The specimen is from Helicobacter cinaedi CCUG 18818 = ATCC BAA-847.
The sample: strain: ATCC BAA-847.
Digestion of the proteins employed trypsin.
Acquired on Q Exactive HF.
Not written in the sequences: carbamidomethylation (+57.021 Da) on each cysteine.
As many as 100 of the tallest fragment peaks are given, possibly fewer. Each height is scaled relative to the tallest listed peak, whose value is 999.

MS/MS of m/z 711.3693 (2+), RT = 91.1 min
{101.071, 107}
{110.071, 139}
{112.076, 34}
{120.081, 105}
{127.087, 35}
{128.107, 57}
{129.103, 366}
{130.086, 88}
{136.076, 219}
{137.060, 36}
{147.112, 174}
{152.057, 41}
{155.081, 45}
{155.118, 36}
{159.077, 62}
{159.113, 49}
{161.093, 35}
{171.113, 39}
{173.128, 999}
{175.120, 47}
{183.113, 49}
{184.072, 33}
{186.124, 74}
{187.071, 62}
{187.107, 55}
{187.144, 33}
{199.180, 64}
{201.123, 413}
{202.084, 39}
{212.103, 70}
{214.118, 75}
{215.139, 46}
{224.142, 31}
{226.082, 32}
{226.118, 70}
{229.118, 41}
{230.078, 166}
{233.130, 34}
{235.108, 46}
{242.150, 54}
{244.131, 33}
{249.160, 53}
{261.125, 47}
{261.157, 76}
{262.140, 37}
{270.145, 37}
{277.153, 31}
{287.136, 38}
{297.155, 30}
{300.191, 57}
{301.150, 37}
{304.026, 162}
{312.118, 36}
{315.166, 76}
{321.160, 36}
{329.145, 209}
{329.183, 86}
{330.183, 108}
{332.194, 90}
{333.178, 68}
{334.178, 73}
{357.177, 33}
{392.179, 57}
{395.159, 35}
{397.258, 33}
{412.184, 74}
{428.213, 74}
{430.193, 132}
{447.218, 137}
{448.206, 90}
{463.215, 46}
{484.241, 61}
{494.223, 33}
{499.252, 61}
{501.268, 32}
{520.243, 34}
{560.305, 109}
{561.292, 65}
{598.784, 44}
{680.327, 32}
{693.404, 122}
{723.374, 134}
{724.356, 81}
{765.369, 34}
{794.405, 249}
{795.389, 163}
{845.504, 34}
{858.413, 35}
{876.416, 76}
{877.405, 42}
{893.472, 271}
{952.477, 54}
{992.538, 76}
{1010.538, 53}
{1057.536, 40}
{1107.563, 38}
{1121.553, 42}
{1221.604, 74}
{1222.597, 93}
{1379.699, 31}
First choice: TVNDVVAYIDANK, firm
Modified residues: none | Elemental formula: C62H100N16O22 | Theoretical neutral mass: 1420.7198 Da | Intensity explained: 60% | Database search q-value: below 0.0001 | Protein match: Acyl carrier protein (acpP, A0ABN0BBZ6) | Position in protein: 64-76
Interpreted peaks: 147.112: y1 +K, 261.157: y2 +N, 332.194: y3 +A, 447.218: y4 +D, 560.305: y5 +I, 723.374: y6 +Y, 794.405: y7 +A, 893.472: y8 +V, 992.538: y9 +V, 1107.563: y10 +D, 1221.604: y11 +N, 201.123: b2 +TV, 315.166: b3 +N, 430.193: b4 +D, 129.103: y1-H2O, 130.086: y1-NH3, 244.131: y2-NH3, 183.113: b2-H2O, 297.155: b3-H2O, 412.184: b4-H2O, 173.128: a2, 159.077: int(DA-CO), 171.113: int(VA), 186.124: int(VN-CO), 187.071: int(DA), 202.084: int(ND-CO), 214.118: int(VN), 229.118: int(ID), 230.078: int(ND), 235.108: int(AY), 249.160: int(YI-CO), 277.153: int(YI), 329.145: int(VND), 334.178: int(VAY), 392.179: int(YID), 428.213: int(VNDV), 463.215: int(AYID), 136.076: immonium Y, 1222.597: y11 iso1